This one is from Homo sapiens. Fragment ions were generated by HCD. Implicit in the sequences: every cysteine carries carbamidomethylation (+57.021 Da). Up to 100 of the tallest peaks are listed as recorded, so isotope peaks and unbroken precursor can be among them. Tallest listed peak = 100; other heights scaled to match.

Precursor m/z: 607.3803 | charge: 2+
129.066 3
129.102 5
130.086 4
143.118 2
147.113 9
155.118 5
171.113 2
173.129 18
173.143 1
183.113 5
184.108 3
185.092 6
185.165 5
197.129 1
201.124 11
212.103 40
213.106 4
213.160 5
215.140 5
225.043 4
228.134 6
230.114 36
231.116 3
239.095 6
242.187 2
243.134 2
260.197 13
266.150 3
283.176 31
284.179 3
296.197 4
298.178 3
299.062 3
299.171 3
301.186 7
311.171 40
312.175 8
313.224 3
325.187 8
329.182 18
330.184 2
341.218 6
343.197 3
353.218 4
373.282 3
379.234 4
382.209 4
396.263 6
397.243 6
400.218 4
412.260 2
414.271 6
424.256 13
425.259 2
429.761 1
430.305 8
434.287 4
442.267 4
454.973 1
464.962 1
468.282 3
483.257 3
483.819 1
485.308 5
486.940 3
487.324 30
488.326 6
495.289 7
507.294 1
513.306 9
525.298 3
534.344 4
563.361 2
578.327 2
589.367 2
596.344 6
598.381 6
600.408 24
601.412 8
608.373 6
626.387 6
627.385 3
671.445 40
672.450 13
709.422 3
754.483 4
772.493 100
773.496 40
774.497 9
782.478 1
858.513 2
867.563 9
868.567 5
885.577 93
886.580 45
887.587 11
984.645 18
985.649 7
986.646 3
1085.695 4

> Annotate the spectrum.
129.066 = b2, 129.102 = y1-H2O, 130.086 = y1-NH3, 143.118 = internal-LG-CO, 147.113 = y1, 171.113 = internal-LG, 173.129 = internal-TV-CO, 183.113 = internal-TV-H2O, 185.165 = internal-VL-CO, 197.129 = internal-LT-H2O, 201.124 = internal-TV, 212.103 = b3-H2O, 213.106 = b3-H2O M+1, 213.160 = internal-VL, 215.140 = internal-LT, 228.134 = internal-LGG, 230.114 = b3, 231.116 = b3 M+1, 242.187 = y2-H2O, 260.197 = y2, 299.171 = internal-ALGG, 301.186 = a4, 311.171 = b4-H2O, 312.175 = b4-H2O M+1, 329.182 = b4, 330.184 = b4 M+1, 341.218 = internal-LGGI, 343.197 = internal-TALG, 373.282 = y3, 414.271 = a5, 424.256 = b5-H2O, 425.259 = b5-H2O M+1, 430.305 = y4, 434.287 = y9-H2O^2, 442.267 = b5, 483.819 = y10-H2O^2, 487.324 = y5, 488.326 = y5 M+1, 525.298 = b6-H2O, 534.344 = y11-H2O^2, 596.344 = b7-H2O, 600.408 = y6, 601.412 = y6 M+1, 671.445 = y7, 672.450 = y7 M+1, 709.422 = b8-H2O, 754.483 = y8-H2O, 772.493 = y8, 773.496 = y8 M+1, 774.497 = y8 M+2, 867.563 = y9-H2O, 868.567 = y9-H2O M+1, 885.577 = y9, 886.580 = y9 M+1, 887.587 = y9 M+2, 984.645 = y10, 985.649 = y10 M+1, 986.646 = y10 M+2, 1085.695 = y11

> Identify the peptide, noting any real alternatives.
GATVLTALGGILK
Posterior probability: 99%

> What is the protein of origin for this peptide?
Myoglobin (MB, P02144), residues 66 to 78.

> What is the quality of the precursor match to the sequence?
Calculation gives m/z 607.3794, hence an error of +1.5 ppm.

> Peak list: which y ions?
y1, y2, y3, y4, y5, y6, y7, y8, y9, y10 and y11.

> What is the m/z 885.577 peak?
The peak at m/z 885.577 is y9: the last 9 residues (LTALGGILK), charge 1+.